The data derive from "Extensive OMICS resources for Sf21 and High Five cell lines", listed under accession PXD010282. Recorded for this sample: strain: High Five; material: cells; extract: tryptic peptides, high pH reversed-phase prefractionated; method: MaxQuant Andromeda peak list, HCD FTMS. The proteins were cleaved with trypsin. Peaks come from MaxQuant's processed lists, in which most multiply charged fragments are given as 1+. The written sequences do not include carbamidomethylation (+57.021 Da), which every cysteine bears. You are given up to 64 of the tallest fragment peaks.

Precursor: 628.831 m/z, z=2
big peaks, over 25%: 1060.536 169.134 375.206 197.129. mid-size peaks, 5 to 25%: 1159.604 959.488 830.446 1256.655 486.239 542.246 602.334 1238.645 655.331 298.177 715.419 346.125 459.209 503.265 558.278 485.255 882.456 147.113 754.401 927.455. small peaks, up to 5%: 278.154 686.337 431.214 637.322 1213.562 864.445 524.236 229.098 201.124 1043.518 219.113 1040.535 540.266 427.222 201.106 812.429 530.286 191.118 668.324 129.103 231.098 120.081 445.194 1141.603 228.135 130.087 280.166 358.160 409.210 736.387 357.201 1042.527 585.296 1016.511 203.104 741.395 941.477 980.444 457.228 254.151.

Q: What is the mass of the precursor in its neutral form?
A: 1255.647 Da, i.e. (m/z − 1.00728) × 2.

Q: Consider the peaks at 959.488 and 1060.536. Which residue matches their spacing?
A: The match is threonine (T): gap 101.048, residue mass 101.048.

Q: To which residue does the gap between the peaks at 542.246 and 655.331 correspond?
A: A residue mass of 113.084, that of leucine or isoleucine (L/I), matches the observed gap of 113.085.

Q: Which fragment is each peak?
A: 129.103: y1-H2O, 130.087: y1-NH3, 147.113: y1, 169.134: a2, 197.129: b2, 201.124: VT internal, 203.104: TE-CO internal, 228.135: VQ internal, 231.098: TE internal, 278.154: y2, 280.166: b3-H2O, 298.177: b3, 346.125: TED internal, 358.160: EDI internal, 375.206: y3, 409.210: b4-H2O, 427.222: b4, 445.194: VTED internal, 457.228: EDIV internal, 459.209: TEDI internal, 485.255: y4-H2O, 486.239: y4-NH3, 503.265: y4, 524.236: b5-H2O, 542.246: b5, 602.334: y5, 637.322: b6-H2O, 655.331: b6, 715.419: y6, 736.387: b7-H2O, 754.401: b7, 812.429: y7-H2O, 830.446: y7, 864.445: b8-H2O, 882.456: b8, 941.477: y8-H2O, 959.488: y8, 1042.527: y9-H2O, 1043.518: y9-NH3, 1060.536: y9, 1141.603: y10-H2O, 1159.604: y10, 1256.655: prec

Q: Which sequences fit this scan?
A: PVTEDIVQPMK - confident

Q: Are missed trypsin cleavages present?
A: None present.